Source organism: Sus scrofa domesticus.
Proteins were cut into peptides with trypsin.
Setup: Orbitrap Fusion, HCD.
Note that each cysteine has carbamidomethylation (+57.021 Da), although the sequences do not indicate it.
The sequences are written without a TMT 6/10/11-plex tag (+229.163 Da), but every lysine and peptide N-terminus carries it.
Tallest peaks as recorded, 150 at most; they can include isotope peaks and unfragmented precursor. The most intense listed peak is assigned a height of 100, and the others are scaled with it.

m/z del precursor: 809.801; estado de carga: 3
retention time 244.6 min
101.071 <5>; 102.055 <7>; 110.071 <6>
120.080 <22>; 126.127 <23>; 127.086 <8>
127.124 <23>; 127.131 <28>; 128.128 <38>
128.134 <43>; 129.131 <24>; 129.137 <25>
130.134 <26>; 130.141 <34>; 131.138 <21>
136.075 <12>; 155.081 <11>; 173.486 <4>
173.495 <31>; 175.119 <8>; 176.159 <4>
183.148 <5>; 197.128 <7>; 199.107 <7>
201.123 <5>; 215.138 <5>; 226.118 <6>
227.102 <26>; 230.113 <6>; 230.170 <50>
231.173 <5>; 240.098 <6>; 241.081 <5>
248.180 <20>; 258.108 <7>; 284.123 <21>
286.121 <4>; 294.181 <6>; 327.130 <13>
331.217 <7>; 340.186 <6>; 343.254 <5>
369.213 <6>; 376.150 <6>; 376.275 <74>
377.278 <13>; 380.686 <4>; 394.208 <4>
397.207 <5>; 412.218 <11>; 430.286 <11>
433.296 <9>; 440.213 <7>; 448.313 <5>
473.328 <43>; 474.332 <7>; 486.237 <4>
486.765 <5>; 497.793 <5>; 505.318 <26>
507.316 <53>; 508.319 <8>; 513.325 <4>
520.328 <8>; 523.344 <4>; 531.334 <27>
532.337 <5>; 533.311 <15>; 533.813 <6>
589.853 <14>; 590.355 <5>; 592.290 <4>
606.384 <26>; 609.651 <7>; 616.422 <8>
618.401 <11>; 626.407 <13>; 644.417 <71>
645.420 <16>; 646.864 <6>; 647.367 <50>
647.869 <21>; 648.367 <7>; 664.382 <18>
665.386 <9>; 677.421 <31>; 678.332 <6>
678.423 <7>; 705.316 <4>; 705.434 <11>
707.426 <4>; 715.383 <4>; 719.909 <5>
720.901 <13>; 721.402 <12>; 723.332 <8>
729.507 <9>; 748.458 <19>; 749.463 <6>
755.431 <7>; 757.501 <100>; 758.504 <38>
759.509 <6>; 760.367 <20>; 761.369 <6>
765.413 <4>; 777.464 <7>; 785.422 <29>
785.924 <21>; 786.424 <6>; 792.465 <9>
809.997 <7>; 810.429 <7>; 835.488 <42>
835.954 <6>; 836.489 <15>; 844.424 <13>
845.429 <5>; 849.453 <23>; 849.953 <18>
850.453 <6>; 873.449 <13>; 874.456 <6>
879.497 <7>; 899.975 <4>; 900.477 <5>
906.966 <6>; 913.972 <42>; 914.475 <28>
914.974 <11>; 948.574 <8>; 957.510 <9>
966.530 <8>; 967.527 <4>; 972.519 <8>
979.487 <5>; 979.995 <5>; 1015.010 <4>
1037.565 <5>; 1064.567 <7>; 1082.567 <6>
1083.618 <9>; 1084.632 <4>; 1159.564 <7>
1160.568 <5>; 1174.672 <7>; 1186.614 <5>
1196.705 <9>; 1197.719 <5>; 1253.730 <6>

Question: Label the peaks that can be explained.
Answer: 376.275 [y1 +K]; 507.316 [y2 +M]; 606.384 [y3 +V]; 677.421 [y4 +A]; 748.458 [y5 +A]; 835.488 [y6 +S]; 948.574 [y7 +I]; 1174.672 [y9 +PE]; 835.954 [y15^2]; 331.217 [b1 +T]; 430.286 [b2 +V]; 531.334 [b3 +T]; 644.417 [b4 +L]; 757.501 [b5 +I]; 1083.618 [b9]; 1196.705 [b10 +I]; 1253.730 [b11 +G]; 664.382 [y11-17^2]; 513.325 [b3-18]; 626.407 [b4-18]; 616.422 [a4]; 729.507 [a5]; 230.113 [int. SAA]; 284.123 [int. GPE]; 327.130 [int. PGDG]; 340.186 [int. PEI]; 397.207 [int. IGPE]; 440.213 [int. PGDGI]; 102.055 [immonium E]; 230.170 [whole tag]; 126.127 [reporter ion]; 127.124 [reporter ion]; 127.131 [reporter ion]; 128.128 [reporter ion]; 128.134 [reporter ion]; 129.131 [reporter ion]; 129.137 [reporter ion]; 130.134 [reporter ion]; 130.141 [reporter ion]; 131.138 [reporter ion]; 231.173 [whole tag+i]; 377.278 [y1+i]; 508.319 [y2+i]; 532.337 [b3+i]; 645.420 [b4+i]; 678.423 [y4+i]; 749.463 [y5+i]; 758.504 [b5+i]; 759.509 [b5+2i]; 836.489 [y6+i]

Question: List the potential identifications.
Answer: TVTLIPGDGIGPEISAAVMK (0.99)

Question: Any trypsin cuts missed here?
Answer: No.

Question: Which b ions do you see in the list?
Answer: b1, b2, b3, b4, b5, b9, b10 and b11.